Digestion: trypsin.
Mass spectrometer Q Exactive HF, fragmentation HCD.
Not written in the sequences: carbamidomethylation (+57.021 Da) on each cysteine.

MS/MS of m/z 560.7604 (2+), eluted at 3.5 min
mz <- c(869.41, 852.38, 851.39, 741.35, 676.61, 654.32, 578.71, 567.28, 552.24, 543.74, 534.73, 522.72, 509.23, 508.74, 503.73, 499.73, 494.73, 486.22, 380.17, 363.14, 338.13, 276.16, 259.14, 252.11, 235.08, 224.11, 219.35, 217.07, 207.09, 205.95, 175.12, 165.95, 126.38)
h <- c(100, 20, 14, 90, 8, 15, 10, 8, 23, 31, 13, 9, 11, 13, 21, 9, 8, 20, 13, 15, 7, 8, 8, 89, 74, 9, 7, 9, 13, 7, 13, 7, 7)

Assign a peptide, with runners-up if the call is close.
NHQSSYQTR
Probability correct: 99%
Other possibilities: none

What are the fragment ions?
175.12,y1
224.11,a2
235.08,b2-NH3
252.11,b2
259.14,y2-NH3
276.16,y2
363.14,b3-NH3
380.17,b3
494.73,y8-H2O++
503.73,y8++
552.24,precursor-NH3++
567.28,y4
654.32,y5
741.35,y6
851.39,y7-H2O
852.38,y7-NH3
869.41,y7

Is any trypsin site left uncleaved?
Zero missed sites.

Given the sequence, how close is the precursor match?
Calculation gives m/z 560.7601, hence an error of +0.5 ppm.

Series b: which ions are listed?
b2 and b3.